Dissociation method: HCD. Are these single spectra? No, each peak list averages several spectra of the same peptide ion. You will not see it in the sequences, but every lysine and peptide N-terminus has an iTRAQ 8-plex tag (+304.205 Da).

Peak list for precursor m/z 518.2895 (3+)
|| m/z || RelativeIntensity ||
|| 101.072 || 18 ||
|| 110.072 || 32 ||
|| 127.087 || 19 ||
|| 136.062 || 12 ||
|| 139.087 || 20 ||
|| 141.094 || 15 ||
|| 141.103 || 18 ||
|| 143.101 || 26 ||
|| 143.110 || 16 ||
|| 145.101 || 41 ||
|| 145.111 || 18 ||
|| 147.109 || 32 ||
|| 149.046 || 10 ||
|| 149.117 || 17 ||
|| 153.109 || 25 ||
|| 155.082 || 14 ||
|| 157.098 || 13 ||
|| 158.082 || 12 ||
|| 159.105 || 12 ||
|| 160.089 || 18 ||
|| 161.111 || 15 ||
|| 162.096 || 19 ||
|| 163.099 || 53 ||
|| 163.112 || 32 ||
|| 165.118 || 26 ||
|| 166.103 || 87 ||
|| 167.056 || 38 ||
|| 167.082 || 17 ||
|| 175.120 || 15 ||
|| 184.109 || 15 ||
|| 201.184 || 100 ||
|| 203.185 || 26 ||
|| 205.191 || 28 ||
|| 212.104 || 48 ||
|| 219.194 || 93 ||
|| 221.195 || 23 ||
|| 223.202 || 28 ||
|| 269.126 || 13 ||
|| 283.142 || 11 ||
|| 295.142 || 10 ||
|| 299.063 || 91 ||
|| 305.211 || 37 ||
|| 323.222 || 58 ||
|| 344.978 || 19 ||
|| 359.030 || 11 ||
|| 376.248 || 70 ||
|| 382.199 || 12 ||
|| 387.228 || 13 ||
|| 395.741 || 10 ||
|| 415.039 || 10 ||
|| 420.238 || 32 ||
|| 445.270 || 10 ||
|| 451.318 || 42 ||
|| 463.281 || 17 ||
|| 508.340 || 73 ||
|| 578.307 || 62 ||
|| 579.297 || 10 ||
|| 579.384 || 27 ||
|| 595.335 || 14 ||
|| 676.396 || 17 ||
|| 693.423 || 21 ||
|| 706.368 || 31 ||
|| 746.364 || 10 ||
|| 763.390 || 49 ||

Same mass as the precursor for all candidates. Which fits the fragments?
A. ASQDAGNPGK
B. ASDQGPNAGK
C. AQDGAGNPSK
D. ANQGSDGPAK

B, that is, ASDQGPNAGK.

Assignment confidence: firm, 99%
Assignments:
101.07 → imm Q
269.13 → internal GPN
283.14 → internal QGP
305.21 → whole tag
376.25 → b1+
387.23 → y5-NH3++
395.74 → y5++
445.27 → b2-H2O+
451.32 → y1+
463.28 → b2+
508.34 → y2+
578.31 → b3+
579.38 → y3+
676.40 → y4-NH3+
693.42 → y4+
706.37 → b4+
746.36 → b5-NH3+
763.39 → b5+